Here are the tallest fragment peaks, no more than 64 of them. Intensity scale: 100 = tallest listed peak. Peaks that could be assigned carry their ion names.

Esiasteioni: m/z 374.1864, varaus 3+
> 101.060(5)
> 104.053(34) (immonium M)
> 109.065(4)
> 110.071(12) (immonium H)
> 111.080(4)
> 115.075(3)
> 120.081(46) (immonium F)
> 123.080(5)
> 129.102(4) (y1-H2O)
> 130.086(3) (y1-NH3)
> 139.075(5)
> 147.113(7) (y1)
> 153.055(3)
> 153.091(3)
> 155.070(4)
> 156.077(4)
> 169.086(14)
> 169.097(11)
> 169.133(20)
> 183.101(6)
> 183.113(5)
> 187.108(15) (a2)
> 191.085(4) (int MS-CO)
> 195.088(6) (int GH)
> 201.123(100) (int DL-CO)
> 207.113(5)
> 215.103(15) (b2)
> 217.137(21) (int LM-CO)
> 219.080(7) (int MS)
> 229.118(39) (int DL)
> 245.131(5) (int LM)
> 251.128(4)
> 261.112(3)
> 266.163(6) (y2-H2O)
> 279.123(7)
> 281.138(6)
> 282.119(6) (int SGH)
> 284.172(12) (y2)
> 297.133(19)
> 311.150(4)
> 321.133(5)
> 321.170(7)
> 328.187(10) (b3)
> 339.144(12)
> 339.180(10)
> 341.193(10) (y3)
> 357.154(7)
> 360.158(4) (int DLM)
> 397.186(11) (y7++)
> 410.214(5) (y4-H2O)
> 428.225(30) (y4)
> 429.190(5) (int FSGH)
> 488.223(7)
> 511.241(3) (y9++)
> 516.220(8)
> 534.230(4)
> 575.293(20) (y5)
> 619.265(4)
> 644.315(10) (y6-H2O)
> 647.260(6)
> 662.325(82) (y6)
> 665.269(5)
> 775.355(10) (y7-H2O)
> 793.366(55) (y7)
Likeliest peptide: VDLMSFSGHK
Match confidence: 0.99
Modifications: none; Molecular formula: C49H77N13O15S; Monoisotopic mass: 1119.5383 Da; Cleavages seen: 9 of 9; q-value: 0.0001; Neutral mass: 1119.537 Da

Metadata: Peptides were generated by digestion with trypsin. For these measurements the instrument was Orbitrap Exploris 480 and fragmentation was done by HCD.